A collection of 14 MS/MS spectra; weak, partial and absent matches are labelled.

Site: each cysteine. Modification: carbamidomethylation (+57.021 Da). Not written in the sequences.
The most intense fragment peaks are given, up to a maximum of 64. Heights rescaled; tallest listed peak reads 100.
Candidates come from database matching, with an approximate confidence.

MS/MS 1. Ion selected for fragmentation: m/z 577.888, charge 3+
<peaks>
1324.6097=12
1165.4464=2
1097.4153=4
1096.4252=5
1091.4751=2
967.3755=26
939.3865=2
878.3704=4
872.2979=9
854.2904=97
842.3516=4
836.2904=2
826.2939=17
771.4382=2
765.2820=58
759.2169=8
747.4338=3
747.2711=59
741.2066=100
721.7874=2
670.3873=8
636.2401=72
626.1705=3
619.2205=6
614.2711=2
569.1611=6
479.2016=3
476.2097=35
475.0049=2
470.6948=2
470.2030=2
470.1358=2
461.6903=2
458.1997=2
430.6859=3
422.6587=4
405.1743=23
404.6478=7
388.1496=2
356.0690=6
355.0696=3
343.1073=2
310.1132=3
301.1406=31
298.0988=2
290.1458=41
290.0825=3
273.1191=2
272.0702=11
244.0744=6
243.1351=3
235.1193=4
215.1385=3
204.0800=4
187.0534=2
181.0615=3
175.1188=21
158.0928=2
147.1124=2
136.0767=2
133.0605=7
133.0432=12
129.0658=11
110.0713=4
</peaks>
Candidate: ECCHGD(-h2o)LLECADDR, probability 45%; ECCHGDLLE(-h2o)CADDR, probability 20%
Peak labels (best match): [(741.2066, "b6"), (854.2904, "b7"), (636.2401, "y5"), (747.2711, "y6-H2O"), (765.2820, "y6"), (290.1458, "y2"), (476.2097, "y4"), (967.3755, "b8"), (405.1743, "y3"), (175.1188, "y1"), (826.2939, "a7"), (133.0432, "Imm-C(cam)"), (272.0702, "b2-H2O"), (569.1611, "b4-H2O"), (1096.4252, "b9"), (878.3704, "y7"), (110.0713, "Imm-H"), (243.1351, "int. LE"), (310.1132, "y5-NH3(2+)"), (215.1385, "int. LE-CO"), (430.6859, "y7-H2O(2+)"), (290.0825, "b2"), (273.1191, "y2-NH3"), (458.1997, "y4-H2O"), (158.0928, "y1-NH3"), (939.3865, "a8"), (388.1496, "y3-NH3"), (298.0988, "int. CH"), (721.7874, "y12(2+)")]

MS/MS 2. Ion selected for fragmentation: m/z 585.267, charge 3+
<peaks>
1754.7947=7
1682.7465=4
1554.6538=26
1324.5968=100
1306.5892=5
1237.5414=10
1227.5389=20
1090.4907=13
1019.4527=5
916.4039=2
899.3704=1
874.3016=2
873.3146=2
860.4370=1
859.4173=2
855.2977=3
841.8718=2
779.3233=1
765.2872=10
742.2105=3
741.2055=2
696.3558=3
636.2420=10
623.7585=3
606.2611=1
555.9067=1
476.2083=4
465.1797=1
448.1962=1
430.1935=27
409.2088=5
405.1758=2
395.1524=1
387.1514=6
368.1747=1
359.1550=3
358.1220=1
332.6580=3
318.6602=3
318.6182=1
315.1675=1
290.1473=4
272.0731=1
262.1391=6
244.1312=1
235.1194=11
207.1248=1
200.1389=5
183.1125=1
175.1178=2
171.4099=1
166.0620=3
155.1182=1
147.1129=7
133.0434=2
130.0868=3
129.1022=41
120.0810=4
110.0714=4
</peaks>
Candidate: AKDDPHACYSTVFDK, probability 99%
Chemical formula: C76H112N20O26S
Cleavages seen: 13 of 14
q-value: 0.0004
From protein: Albumin (ALB, P02769)
Peak labels: [(1324.5968, "y11"), (129.1022, "y1-H2O"), (430.1935, "b4"), (1554.6538, "y13"), (1227.5389, "y10"), (1090.4907, "y9"), (235.1194, "int. PH"), (147.1129, "y1"), (262.1391, "y2"), (200.1389, "b2"), (1306.5892, "y11-H2O"), (1019.4527, "y8"), (409.2088, "y3"), (110.0714, "Imm-H"), (1682.7465, "y14"), (120.0810, "Imm-F"), (130.0868, "y1-NH3"), (359.1550, "int. KDD"), (696.3558, "y6"), (623.7585, "b11(2+)"), (332.6580, "b6(2+)"), (859.4173, "y7"), (841.8718, "y14(2+)"), (133.0434, "Imm-C(cam)"), (244.1312, "y2-H2O"), (448.1962, "b8(2+)"), (183.1125, "b2-NH3"), (207.1248, "int. PH-CO"), (315.1675, "b3"), (368.1747, "b7(2+)")]

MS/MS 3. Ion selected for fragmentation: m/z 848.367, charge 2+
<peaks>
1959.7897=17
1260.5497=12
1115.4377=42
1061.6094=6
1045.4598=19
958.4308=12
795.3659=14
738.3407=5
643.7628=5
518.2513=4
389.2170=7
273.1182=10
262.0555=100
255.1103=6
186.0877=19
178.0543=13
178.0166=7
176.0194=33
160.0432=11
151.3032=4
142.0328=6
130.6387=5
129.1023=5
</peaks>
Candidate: QGYPEGYYSSKSGWS, probability 60%
Peak labels: [(1115.4377, "b10-NH3"), (186.0877, "b2"), (1260.5497, "b11"), (738.3407, "y7")]

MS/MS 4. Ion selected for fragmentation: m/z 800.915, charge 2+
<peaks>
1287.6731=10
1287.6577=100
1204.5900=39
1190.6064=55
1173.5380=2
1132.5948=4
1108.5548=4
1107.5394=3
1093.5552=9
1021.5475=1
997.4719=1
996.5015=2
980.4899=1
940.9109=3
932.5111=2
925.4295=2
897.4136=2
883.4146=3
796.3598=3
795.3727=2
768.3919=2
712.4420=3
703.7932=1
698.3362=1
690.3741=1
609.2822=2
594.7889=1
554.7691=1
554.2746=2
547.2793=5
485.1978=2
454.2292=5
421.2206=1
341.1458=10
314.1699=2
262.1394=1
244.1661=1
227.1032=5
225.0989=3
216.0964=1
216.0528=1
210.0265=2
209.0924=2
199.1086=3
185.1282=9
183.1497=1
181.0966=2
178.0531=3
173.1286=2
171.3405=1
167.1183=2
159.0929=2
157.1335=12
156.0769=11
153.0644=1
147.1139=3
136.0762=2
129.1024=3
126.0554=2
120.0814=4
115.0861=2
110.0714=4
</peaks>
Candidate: AIEPPPLDAVIEAEH, probability 99%
Chemical formula: C72H113N17O24
Cleavages seen: 9 of 14
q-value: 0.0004
From protein: ATP-dependent RNA helicase A (DHX9, Q08211)
Peak labels: [(1287.6577, "y12"), (1190.6064, "y11"), (157.1335, "a2"), (156.0769, "y1"), (185.1282, "b2"), (1093.5552, "y10"), (227.1032, "int. EP"), (547.2793, "y10(2+)"), (110.0714, "Imm-H"), (883.4146, "y8"), (199.1086, "int. EP-CO"), (209.0924, "int. EP-H2O"), (314.1699, "b3"), (768.3919, "y7"), (485.1978, "y4"), (996.5015, "y9"), (167.1183, "b2-H2O")]

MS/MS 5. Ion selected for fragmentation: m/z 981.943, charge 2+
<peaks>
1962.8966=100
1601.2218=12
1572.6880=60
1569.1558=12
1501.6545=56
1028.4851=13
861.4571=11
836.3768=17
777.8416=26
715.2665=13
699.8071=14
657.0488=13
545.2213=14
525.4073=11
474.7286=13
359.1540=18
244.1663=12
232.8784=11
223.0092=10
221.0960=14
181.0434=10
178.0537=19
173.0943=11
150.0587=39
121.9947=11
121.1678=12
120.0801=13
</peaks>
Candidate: ATGEADVEFVTHEDAVAAM, probability 90%
Chemical formula: C83H127N21O32S
Cleavages seen: 8 of 18
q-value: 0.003
From protein: Heterogeneous nuclear ribonucleoprotein H3 (HNRNPH3, P31942)
Peak labels: [(1572.6880, "b15"), (1501.6545, "b14"), (150.0587, "y1"), (777.8416, "b15-H2O(2+)"), (359.1540, "b4"), (836.3768, "b16(2+)"), (221.0960, "y2"), (545.2213, "b6"), (120.0801, "Imm-F"), (173.0943, "b2")]

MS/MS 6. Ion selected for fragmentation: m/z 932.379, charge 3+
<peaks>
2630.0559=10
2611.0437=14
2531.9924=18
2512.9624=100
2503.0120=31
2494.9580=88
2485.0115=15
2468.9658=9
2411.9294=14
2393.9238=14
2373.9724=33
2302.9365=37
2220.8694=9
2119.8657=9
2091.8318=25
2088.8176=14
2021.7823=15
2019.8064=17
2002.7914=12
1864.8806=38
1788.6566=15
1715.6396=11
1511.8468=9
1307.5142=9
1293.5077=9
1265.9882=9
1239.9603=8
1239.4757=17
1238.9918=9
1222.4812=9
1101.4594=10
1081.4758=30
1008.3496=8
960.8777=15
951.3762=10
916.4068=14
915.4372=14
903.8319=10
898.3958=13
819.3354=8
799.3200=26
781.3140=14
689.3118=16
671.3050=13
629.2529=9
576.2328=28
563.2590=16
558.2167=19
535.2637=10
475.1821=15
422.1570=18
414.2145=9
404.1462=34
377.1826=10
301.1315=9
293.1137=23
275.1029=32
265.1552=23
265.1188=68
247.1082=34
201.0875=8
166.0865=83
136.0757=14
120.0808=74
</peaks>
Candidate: EYEATLEECCAKDDPHACYSTVF, probability 90%
Chemical formula: C118H171N29O44S3
Cleavages seen: 9 of 22
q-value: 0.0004
From protein: Albumin (ALB, P02769)
Peak labels: [(2512.9624, "b21-H2O"), (166.0865, "y1"), (120.0808, "Imm-F"), (265.1188, "a2"), (2302.9365, "y19"), (404.1462, "b3-H2O"), (2373.9724, "y20"), (275.1029, "b2-H2O"), (2503.0120, "y21"), (1081.4758, "y9"), (576.2328, "b5-H2O"), (265.1552, "y2"), (293.1137, "b2"), (422.1570, "b3"), (2019.8064, "b17"), (689.3118, "b6-H2O"), (2485.0115, "y21-H2O"), (475.1821, "b4-H2O"), (2088.8176, "y17"), (136.0757, "Imm-Y"), (2411.9294, "b20-H2O"), (2002.7914, "b17-NH3"), (1101.4594, "y18(2+)"), (2630.0559, "b22"), (1265.9882, "b21(2+)"), (629.2529, "int. PHACY"), (1293.5077, "y11-H2O"), (201.0875, "int. EA")]

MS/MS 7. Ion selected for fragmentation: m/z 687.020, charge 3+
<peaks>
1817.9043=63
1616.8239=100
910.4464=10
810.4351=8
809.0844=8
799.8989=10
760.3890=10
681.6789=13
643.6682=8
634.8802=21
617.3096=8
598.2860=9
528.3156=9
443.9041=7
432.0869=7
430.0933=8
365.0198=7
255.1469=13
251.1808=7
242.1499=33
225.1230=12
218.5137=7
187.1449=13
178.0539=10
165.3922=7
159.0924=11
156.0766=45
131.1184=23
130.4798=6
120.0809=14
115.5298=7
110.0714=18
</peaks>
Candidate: LQSNPSLEGVSHVIVDEVH, probability 90%
Chemical formula: C89H143N25O31
Cleavages seen: 7 of 18
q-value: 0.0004
From protein: ATP-dependent RNA helicase DHX30 (DHX30, Q7L2E3)
Peak labels: [(1616.8239, "y15"), (1817.9043, "y17"), (156.0766, "y1"), (242.1499, "b2"), (110.0714, "Imm-H"), (255.1469, "y2"), (225.1230, "b2-NH3"), (760.3890, "y14(2+)"), (598.2860, "y5"), (810.4351, "y7")]

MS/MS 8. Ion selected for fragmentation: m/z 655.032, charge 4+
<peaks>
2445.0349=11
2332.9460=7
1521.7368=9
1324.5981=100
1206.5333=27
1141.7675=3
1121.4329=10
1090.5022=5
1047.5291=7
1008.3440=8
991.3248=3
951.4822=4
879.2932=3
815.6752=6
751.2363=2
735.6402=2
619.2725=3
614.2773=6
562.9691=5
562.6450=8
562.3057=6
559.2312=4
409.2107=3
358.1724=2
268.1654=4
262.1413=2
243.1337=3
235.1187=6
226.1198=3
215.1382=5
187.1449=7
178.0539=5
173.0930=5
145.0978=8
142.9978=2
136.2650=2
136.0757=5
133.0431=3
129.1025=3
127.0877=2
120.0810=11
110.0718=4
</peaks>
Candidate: ATLEECCAKDDPHACYSTVFDK, probability 90%
Chemical formula: C109H165N29O40S3
Cleavages seen: 6 of 21
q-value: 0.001
From protein: Albumin (ALB, P02769)
Peak labels: [(1324.5981, "y11"), (2445.0349, "y20"), (120.0810, "Imm-F"), (145.0978, "a2"), (187.1449, "int. TL-CO"), (614.2773, "y10(2+)"), (815.6752, "y20(3+)"), (235.1187, "int. PH"), (173.0930, "b2"), (1090.5022, "y9"), (215.1382, "int. TL"), (136.0757, "Imm-Y"), (110.0718, "Imm-H"), (268.1654, "b3-H2O"), (133.0431, "Imm-C(cam)"), (129.1025, "y1-H2O"), (243.1337, "int. LE"), (409.2107, "y3"), (262.1413, "y2")]

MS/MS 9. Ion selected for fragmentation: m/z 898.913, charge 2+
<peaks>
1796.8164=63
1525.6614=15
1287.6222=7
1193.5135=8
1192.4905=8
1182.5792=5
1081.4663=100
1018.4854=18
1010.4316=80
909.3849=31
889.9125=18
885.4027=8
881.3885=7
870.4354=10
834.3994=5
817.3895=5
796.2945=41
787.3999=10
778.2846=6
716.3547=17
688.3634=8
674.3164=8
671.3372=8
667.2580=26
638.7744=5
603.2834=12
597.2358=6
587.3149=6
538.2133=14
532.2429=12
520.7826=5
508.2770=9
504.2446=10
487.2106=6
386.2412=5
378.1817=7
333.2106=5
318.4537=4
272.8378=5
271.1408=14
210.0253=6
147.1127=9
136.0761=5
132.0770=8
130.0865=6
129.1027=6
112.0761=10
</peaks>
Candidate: LAKE(-h2o)YEATLEECCAK, probability 50%; LAKEYE(-h2o)ATLEECCAK, probability 25%
Peak labels (best match): [(1081.4663, "y9"), (1010.4316, "y8"), (1796.8164, "precursor"), (796.2945, "y6"), (909.3849, "y7"), (667.2580, "y5"), (889.9125, "precursor-H2O(2+)"), (716.3547, "b6"), (538.2133, "y4"), (532.2429, "int. KE(-h2o)YE"), (787.3999, "b7"), (870.4354, "b8-H2O"), (147.1127, "y1"), (1192.4905, "y10-H2O"), (688.3634, "a6"), (378.1817, "y3"), (587.3149, "b5"), (778.2846, "y6-H2O"), (130.0865, "y1-NH3"), (597.2358, "y10-NH3(2+)"), (129.1027, "y1-H2O"), (136.0761, "Imm-Y")]

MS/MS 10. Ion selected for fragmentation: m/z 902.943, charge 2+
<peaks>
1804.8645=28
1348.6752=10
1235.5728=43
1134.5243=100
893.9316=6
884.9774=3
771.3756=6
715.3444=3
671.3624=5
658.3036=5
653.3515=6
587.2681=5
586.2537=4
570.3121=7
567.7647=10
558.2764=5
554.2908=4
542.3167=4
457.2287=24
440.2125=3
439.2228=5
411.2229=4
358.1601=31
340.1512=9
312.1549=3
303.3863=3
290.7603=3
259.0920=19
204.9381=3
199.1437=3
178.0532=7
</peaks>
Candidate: EEVVITPPYQVENCK, probability 90%
Chemical formula: C79H125N19O27S
Cleavages seen: 5 of 14
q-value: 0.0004
From protein: Protein LSM12 (LSM12, Q3MHD2)
Peak labels: [(1134.5243, "y9"), (1235.5728, "y10"), (358.1601, "b3"), (1804.8645, "precursor"), (457.2287, "b4"), (259.0920, "b2"), (567.7647, "y9(2+)"), (340.1512, "b3-H2O"), (570.3121, "b5"), (653.3515, "b6-H2O"), (893.9316, "precursor-H2O(2+)"), (671.3624, "b6"), (439.2228, "b4-H2O"), (542.3167, "a5"), (199.1437, "int. VV")]

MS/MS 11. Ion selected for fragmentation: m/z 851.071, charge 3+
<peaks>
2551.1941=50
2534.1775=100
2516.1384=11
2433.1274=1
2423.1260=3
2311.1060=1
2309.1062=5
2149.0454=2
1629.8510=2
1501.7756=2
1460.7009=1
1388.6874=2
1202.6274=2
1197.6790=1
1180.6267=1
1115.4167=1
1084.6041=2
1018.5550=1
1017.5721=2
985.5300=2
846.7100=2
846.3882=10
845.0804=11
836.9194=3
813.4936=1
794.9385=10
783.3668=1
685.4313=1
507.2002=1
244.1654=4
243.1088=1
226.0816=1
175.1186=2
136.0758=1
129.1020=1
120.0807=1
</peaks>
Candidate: QNCDQFEKLGEYGFQNALIVR with a sodium ion in place of a proton (+21.982 Da); the site is not settled, probability 75%
Peak labels: [(2551.1941, "precursor"), (845.0804, "precursor-H2O(3+)"), (2309.1062, "y19"), (2423.1260, "y20"), (1388.6874, "y12"), (1501.7756, "y13"), (2149.0454, "y18"), (1017.5721, "y9"), (1629.8510, "y14"), (175.1186, "y1"), (813.4936, "y7"), (685.4313, "y6"), (120.0807, "Imm-F"), (243.1088, "b2"), (1180.6267, "y10"), (136.0758, "Imm-Y"), (226.0816, "b2-NH3")]

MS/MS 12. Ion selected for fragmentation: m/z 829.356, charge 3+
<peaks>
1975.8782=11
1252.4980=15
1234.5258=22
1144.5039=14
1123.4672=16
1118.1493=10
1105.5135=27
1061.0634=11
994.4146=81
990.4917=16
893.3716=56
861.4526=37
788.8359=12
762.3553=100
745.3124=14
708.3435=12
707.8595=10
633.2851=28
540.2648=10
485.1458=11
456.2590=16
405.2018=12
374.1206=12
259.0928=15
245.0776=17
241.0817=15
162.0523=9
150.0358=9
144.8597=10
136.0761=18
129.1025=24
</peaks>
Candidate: KYQGDGIVEDEEETMENNEEK, probability 90%
Chemical formula: C101H156N26O45S
Cleavages seen: 9 of 20
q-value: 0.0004
From protein: Bcl-2-associated transcription factor 1 (BCLAF1, Q9NYF8)
Peak labels: [(994.4146, "y8"), (893.3716, "y7"), (861.4526, "b8"), (633.2851, "y5"), (1105.5135, "b10"), (129.1025, "y1-H2O"), (136.0761, "Imm-Y"), (245.0776, "int. ED"), (1123.4672, "y9"), (990.4917, "b9"), (1252.4980, "y10"), (259.0928, "int. EE"), (241.0817, "int. EE-H2O"), (745.3124, "y6-NH3"), (788.8359, "b14-NH3(2+)"), (405.2018, "y3"), (374.1206, "int. EDE")]

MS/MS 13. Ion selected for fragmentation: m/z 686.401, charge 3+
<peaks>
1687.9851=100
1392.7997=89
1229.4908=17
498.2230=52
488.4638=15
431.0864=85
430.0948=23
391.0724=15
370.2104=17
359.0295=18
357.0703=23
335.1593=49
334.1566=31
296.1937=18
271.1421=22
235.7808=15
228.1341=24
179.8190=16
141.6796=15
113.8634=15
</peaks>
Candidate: VGAAAPVVPQALIDQLKPGGR, probability 60%
Peak labels: [(1687.9851, "y16"), (1392.7997, "y13"), (228.1341, "b3"), (271.1421, "int. GAAA"), (370.2104, "b5")]

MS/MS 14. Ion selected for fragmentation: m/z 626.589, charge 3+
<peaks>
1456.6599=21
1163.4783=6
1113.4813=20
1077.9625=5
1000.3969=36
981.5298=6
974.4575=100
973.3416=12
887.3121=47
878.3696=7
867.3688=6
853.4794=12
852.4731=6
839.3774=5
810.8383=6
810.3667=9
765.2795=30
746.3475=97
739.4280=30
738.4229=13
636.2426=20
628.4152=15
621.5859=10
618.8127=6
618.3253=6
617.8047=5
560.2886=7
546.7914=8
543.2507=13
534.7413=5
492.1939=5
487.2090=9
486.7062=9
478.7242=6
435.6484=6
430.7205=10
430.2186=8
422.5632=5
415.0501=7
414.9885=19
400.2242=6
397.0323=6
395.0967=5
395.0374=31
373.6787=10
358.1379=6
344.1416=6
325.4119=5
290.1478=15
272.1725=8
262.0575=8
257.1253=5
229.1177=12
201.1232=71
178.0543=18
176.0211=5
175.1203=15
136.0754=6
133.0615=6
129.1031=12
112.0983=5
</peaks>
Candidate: KECCHGDLLECADDR, probability 99%
Chemical formula: C72H116N24O29S3
Cleavages seen: 7 of 14
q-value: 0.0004
From protein: Albumin (ALB, P02769)
Peak labels: [(887.3121, "b7"), (1000.3969, "b8"), (765.2795, "y6"), (1113.4813, "b9"), (636.2426, "y5"), (290.1478, "y2"), (175.1203, "y1"), (878.3696, "y7"), (435.6484, "b7-NH3(2+)"), (358.1379, "b5(2+)"), (1163.4783, "y10"), (492.1939, "b8-NH3(2+)")]

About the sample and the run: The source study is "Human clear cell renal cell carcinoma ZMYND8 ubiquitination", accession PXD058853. The biological source of the sample is Homo sapiens. Proteolysis: trypsin. Spectra were acquired on LTQ Orbitrap Elite. Processing: isotope clusters collapsed and converted to charge 1; other peaks left as measured.